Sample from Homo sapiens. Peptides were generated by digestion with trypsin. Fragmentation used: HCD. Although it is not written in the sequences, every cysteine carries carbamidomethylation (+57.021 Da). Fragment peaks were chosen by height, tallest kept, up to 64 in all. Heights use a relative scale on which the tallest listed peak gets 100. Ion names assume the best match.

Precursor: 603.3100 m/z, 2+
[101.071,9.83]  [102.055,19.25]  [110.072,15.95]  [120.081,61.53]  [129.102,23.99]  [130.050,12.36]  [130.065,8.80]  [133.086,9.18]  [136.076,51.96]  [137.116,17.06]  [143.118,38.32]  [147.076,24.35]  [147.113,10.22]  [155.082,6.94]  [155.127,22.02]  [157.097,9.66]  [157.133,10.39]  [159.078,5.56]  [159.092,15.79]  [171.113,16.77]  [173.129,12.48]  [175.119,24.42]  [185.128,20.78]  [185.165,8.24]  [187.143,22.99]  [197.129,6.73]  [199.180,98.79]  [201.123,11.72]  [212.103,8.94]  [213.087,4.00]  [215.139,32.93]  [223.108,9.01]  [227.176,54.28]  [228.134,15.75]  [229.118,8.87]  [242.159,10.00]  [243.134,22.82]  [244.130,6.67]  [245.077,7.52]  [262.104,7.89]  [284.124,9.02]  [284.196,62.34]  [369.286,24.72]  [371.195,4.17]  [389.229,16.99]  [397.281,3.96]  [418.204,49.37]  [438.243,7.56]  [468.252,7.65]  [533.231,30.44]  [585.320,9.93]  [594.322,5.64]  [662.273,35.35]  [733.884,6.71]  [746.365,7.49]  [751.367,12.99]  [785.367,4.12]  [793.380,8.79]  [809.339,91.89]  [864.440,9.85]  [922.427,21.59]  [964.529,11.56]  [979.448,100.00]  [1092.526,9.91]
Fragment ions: 101.07: immonium Q, 102.06: immonium E, 120.08: immonium F, 143.12: internal LG-CO, 171.11: internal LG, 175.12: y1, 199.18: a2, 227.18: b2, 245.08: internal EN(+0.98), 284.20: b3, 369.29: a4, 397.28: b4, 418.20: y3, 533.23: y4, 662.27: y5, 809.34: y6, 922.43: y7, 979.45: y8, 1092.53: y9
Candidates: {"LLGIFEN(+0.98)QDR": "highly likely"}
Modifications: deamidation on N7
Chemical formula: C53H84N14O18
Precursor mass error: -2.8 ppm
Protein: Diphosphoinositol polyphosphate phosphohydrolase 2 (NUDT4, Q9NZJ9)
Residues: 80-89